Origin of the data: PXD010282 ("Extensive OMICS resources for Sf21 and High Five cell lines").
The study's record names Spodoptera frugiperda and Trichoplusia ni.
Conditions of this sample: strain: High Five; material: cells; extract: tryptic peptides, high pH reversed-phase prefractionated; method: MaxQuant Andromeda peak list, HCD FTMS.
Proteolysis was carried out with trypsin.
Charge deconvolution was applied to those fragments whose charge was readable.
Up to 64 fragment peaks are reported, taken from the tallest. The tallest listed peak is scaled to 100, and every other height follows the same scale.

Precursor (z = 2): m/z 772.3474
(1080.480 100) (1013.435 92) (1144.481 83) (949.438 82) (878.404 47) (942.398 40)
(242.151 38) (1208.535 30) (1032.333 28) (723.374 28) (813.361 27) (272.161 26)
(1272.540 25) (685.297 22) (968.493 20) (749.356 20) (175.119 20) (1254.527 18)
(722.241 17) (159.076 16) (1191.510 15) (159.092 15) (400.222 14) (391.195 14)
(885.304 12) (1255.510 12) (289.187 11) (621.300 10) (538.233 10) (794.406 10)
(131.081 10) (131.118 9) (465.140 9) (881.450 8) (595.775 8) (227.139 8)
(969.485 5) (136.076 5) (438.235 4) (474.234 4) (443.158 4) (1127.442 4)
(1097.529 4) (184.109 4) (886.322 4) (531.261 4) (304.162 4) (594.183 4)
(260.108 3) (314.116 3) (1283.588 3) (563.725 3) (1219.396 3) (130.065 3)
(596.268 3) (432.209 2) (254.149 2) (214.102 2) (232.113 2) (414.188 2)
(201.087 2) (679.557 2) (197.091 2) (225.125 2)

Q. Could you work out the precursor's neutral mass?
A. 1542.680 Da [(m/z − 1.00728) × 2].

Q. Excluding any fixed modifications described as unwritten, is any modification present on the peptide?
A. Yes. The peptide carries the following: oxidation on M10.

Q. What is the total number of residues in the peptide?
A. Peptide length = 13 residues.

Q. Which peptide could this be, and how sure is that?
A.
  SALQMAEQFM[+15.9949]SER (prob. 99%)

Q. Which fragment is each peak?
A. [(175.119, "y1 +R"), (304.162, "y2 +E"), (391.195, "y3 +S"), (538.233, "y4 +M[+15.9949]"), (685.297, "y5 +F"), (813.361, "y6 +Q"), (942.398, "y7 +E"), (1013.435, "y8 +A"), (1144.481, "y9 +M"), (1272.540, "y10 +Q"), (159.076, "b2 +SA"), (272.161, "b3 +L"), (400.222, "b4 +Q"), (531.261, "b5 +M"), (474.234, "y4-CH4SO"), (621.300, "y5-CH4SO"), (749.356, "y6-CH4SO"), (878.404, "y7-CH4SO"), (949.438, "y8-CH4SO"), (1080.480, "y9-CH4SO"), (1127.442, "y9-NH3"), (1208.535, "y10-CH4SO"), (1254.527, "y10-H2O"), (1255.510, "y10-NH3"), (254.149, "b3-H2O"), (131.081, "a2"), (201.087, "internal AE"), (232.113, "internal QM-CO"), (242.151, "internal LQ"), (260.108, "internal QM")]

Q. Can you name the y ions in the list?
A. y1, y2, y3, y4, y5, y6, y7, y8, y9 and y10.

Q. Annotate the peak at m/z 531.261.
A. Ion b5 is the peak at m/z 531.261: the first 5 residues (SALQM), charge 1+.

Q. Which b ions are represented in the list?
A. b2, b3, b4 and b5.

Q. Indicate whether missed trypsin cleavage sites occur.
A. No missed sites.